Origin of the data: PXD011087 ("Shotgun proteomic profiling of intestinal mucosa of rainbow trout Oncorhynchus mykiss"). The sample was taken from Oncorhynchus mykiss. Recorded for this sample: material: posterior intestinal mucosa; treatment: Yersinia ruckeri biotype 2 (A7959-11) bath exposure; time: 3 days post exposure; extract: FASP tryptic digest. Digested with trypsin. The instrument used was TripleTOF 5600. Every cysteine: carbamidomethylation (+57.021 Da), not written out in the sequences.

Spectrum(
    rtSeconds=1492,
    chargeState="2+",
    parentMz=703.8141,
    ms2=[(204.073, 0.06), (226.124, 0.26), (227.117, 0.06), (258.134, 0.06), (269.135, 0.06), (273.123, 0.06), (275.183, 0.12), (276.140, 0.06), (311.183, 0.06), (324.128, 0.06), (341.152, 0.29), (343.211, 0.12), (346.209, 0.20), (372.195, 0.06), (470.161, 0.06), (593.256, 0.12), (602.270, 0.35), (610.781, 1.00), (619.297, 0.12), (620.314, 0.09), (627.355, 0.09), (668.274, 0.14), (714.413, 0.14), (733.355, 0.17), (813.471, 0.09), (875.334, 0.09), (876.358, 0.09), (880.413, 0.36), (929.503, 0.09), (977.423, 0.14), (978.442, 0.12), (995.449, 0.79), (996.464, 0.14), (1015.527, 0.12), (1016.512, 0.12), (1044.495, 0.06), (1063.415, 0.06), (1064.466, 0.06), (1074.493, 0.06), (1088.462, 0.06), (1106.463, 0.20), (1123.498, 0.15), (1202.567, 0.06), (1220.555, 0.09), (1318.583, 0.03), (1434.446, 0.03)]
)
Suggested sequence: ADPQDFNGTDAQK
Assignment confidence: 99%
Mods: none; Calculated monoisotopic mass: 1405.6110 Da; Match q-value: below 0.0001; Order not shown by the fragments: A1-D2, G8-D10, A11-K13
What each peak is: y3 (346.21) | y6 (619.30) | y7 (733.36) | y8 (880.41) | y9 (995.45) | y10 (1123.50) | y11 (1220.56) | y11^2+ (610.78) | y6-NH3 (602.27) | y9-H2O (977.42) | y10-NH3 (1106.46) | y11-H2O (1202.57)